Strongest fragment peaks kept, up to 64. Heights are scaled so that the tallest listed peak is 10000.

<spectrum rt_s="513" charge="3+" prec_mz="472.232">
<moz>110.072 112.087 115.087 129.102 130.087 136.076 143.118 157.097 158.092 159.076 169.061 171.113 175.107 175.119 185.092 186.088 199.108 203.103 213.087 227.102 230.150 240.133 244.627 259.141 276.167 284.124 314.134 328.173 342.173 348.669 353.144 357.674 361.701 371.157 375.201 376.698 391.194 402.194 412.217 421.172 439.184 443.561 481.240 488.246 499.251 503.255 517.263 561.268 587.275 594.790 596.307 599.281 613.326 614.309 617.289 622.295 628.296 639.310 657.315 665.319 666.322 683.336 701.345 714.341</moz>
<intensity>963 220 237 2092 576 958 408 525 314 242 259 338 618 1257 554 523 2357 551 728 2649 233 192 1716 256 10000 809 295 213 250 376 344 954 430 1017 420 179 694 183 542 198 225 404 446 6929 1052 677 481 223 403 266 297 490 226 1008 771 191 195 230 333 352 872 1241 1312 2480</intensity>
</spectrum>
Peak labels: [(175.119, "y1 +R"), (276.167, "y2 +T"), (391.194, "y3 +D"), (488.246, "y4 +P"), (244.627, "y4++"), (617.289, "y5 +E"), (714.341, "y6 +P"), (357.674, "y6++"), (657.315, "y12++"), (203.103, "b2 +TT"), (614.309, "b6"), (701.345, "b7 +S"), (158.092, "y1-NH3"), (259.141, "y2-NH3"), (599.281, "y5-H2O"), (348.669, "y6-H2O++"), (185.092, "b2-H2O"), (157.097, "b3-H2O++"), (596.307, "b6-H2O"), (683.336, "b7-H2O"), (342.173, "b7-H2O++"), (175.107, "a2"), (159.076, "internal AS"), (199.108, "internal PE-CO"), (213.087, "internal PD"), (227.102, "internal PE"), (230.150, "internal TK"), (284.124, "internal PDA"), (314.134, "internal SPE"), (371.157, "internal PDAS"), (412.217, "internal KPDA"), (439.184, "internal PEPD"), (112.087, "imm. R-NH3")]
Proposed sequence: TTKPDASPEPDTR
ID confidence: very strong
Next best: none in contention
Formula: C58H95N17O24
Backbone bonds with an ion: 9 of 12
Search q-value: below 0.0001
Protein match: M3 family oligoendopeptidase (MXAN_3583, Q1D6F0)
Species: Myxococcus xanthus
Order not shown by the fragments: K3-A6

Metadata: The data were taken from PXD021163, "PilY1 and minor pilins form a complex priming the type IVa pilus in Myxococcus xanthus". Sampled organism(s): Myxococcus xanthus DK 1622. Sample details: strain: DK1622 derivative. The peptides result from digestion with trypsin. Acquisition was done on Q Exactive.